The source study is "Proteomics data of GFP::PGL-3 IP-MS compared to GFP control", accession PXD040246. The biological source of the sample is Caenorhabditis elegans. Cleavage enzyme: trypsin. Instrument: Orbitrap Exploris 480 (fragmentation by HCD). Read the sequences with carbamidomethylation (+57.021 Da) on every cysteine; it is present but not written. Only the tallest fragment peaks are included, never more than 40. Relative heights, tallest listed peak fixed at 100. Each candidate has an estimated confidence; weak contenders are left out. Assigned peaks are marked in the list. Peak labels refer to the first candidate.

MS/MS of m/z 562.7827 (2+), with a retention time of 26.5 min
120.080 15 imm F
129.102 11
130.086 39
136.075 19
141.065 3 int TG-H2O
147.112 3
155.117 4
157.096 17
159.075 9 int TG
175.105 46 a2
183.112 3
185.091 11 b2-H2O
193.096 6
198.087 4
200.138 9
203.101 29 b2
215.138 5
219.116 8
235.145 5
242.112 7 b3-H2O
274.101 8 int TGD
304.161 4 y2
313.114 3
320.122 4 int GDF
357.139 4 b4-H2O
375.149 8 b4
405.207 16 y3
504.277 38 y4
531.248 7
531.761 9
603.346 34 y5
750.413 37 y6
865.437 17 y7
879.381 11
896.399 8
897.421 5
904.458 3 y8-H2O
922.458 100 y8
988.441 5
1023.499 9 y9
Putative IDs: {"TTGDFVVTER": "99%"}
Modified residues: none
Formula: C48H77N13O18
Theoretical neutral mass: 1123.5510 Da
Mass error: -0.1 ppm
Explained intensity: 69%
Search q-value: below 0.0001
Species: Caenorhabditis elegans